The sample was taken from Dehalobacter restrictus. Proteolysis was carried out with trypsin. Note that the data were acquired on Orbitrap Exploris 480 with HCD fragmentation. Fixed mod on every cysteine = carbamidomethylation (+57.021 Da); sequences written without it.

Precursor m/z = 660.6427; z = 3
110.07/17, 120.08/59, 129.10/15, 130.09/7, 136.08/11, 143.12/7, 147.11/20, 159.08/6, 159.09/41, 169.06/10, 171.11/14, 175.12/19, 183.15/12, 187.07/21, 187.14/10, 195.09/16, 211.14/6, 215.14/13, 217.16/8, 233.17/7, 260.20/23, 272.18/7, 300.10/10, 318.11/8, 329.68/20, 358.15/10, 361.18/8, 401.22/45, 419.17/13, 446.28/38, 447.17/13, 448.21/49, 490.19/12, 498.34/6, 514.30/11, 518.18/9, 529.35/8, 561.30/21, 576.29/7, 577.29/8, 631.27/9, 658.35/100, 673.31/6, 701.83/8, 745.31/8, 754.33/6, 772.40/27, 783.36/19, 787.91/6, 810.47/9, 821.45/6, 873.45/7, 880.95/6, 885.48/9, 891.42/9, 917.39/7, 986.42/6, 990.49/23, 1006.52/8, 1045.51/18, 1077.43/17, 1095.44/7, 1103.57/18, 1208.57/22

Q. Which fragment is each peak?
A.
175.12: y(1)
361.18: y(3)
448.21: y(4)
561.30: y(5)
658.35: y(6)
329.68: y(6) 2+
772.40: y(7)
885.48: y(8)
1045.51: y(9)
1208.57: y(10)
701.83: y(12) 2+
187.07: b(2)
318.11: b(3)
1095.44: b(9)
169.06: b(2)-H2O
300.10: b(3)-H2O
447.17: b(4)-H2O
754.33: b(7)-H2O
917.39: b(8)-H2O
1077.43: b(9)-H2O
159.08: a(2)
143.12: IG-CO internal
171.11: IG internal
183.15: PL-CO internal
195.09: GH internal
211.14: PL internal
358.15: GHY internal
518.18: GHYC internal
110.07: Imm-H
120.08: Imm-F
136.08: Imm-Y

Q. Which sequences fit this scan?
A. EGMFIGHYCINPLSGER 99%

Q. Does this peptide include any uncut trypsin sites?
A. None present.

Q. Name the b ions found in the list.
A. b2, b3 and b9.

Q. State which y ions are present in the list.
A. y1, y3, y4, y5, y6, y7, y8, y9, y10 and y12.

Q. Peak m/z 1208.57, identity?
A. m/z 1208.57 is y(10): the last 10 residues (YCINPLSGER), charge 1+.